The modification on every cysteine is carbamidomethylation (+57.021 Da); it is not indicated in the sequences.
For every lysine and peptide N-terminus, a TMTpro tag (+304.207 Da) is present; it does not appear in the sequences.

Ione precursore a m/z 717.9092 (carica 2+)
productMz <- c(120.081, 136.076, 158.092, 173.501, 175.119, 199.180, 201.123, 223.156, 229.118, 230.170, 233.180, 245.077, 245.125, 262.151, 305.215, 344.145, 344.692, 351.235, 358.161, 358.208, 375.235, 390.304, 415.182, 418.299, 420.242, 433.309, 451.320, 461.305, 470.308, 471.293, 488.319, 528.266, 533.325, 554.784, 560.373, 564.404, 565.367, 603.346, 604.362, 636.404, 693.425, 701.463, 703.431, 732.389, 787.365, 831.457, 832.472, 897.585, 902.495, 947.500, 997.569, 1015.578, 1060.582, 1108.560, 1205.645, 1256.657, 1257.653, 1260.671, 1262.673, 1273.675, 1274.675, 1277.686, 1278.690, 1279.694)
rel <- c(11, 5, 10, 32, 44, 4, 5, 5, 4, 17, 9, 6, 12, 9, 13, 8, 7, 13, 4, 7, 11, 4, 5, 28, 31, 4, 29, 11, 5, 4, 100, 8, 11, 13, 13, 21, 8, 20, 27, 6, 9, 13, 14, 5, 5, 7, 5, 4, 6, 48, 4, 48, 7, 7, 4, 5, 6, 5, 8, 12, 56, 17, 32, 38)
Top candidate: DLAVEDIISR (confidence 99%)
Molecular formula: C56[13C]7H108N14[15N]2O21; Precursor error: -0.8 ppm; Cleavages seen: 9 of 9; Organism: Rattus norvegicus; Measured neutral mass: 1433.804 Da
Annotation: 158.09 y1-NH3 | 175.12 y1 | 201.12 internal IS | 229.12 internal VE | 245.08 internal ED | 245.13 y2-NH3 | 262.15 y2 | 305.22 intact tag | 344.15 internal VED | 358.16 internal EDI | 358.21 y3-NH3 | 375.24 y3 | 415.18 internal AVED | 420.24 b1 | 470.31 y4-H2O | 471.29 y4-NH3 | 488.32 y4 | 533.33 b2 | 603.35 y5 | 604.36 b3 | 703.43 b4 | 732.39 y6 | 831.46 y7 | 832.47 b5 | 902.50 y8 | 947.50 b6 | 997.57 y9-H2O | 1015.58 y9 | 1060.58 b7

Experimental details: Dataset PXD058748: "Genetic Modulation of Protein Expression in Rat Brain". The material is from Rattus norvegicus. Enzyme: trypsin. Instrument and fragmentation method: Orbitrap Fusion, HCD.